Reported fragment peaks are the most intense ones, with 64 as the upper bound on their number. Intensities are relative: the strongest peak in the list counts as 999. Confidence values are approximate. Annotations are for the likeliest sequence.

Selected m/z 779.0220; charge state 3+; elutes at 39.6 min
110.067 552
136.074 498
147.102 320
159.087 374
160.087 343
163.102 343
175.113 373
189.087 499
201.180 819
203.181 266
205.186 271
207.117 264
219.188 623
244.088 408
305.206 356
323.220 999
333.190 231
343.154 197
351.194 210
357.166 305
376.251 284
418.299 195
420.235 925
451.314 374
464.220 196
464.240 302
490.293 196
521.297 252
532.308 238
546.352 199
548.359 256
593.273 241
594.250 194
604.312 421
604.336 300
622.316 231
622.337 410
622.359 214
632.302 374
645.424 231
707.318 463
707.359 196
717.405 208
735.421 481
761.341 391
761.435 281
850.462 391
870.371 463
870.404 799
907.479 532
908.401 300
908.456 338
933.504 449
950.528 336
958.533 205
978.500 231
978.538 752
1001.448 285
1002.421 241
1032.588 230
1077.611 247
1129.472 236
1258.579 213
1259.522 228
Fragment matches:
m/z 333.190: y3 +ASR
m/z 464.220: y4 +M
m/z 593.273: y5 +E
m/z 707.318: y6 +N
m/z 870.371: y7 +Y
m/z 1129.472: y9 +QM
m/z 420.235: b1 +[iTRAQ8plex]-D
m/z 521.297: b2 +T
m/z 622.337: b3 +T
m/z 735.421: b4 +L
m/z 850.462: b5 +N[Deamidated]
m/z 907.479: b6 +G
m/z 978.500: b7 +A
m/z 604.336: b3-H2O
m/z 717.405: b4-H2O
m/z 136.074: immonium Y
Sequences that fit:
1. [iTRAQ8plex]-DTTLN[Deamidated]GAVEQMYNEMASR, 0.99
PTMs: an iTRAQ 8-plex tag on the N-terminus and deamidation on N5 | Chemical formula: C89[13C]7H155N26[15N]O36S2 | Backbone bonds with an ion: 13 of 17 | Order not fixed by the main ion series: V8-E9, Q10-M11, A16-R18

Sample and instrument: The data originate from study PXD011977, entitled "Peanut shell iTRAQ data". Sample: Arachis hypogaea. Sample conditions: run type: fraction series; material: shell; extract: high-pH reversed-phase peptide fraction; itraq channels: mixed treatment conditions. The protease used was trypsin. The mass spectrometer was TripleTOF 5600.